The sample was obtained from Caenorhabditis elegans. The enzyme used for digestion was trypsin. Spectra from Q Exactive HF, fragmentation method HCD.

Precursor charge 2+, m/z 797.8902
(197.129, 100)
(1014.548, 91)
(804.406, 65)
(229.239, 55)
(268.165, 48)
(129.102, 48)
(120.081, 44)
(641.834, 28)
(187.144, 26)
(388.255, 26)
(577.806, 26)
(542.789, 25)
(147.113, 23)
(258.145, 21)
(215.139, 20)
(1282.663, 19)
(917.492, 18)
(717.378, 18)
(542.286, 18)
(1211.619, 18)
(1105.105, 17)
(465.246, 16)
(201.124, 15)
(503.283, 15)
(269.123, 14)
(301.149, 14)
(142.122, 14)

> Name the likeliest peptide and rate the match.
LTAGAS(+79.97)PISDVDLQK
Confidence: confident, 99%

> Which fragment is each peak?
y1 (147.113), y3 (388.255), y4 (503.283), y6 (717.378), y7 (804.406), y8 (917.492), y9 (1014.548), b2 (215.139), y1-H2O (129.102), y2-NH3 (258.145), y10-H3PO4^2 (542.286), y11-H3PO4^2 (577.806), y12-H3PO4 (1211.619), y13-H3PO4 (1282.663), y13-H3PO4^2 (641.834), b2-H2O (197.129), b3-H2O (268.165), a2 (187.144), internal IS (201.124), internal TAGA (301.149)

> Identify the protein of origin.
Uncharacterized protein F07F6.4 (F07F6.4, Q09531), residues 418 to 432.

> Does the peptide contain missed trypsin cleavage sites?
No missed cleavages.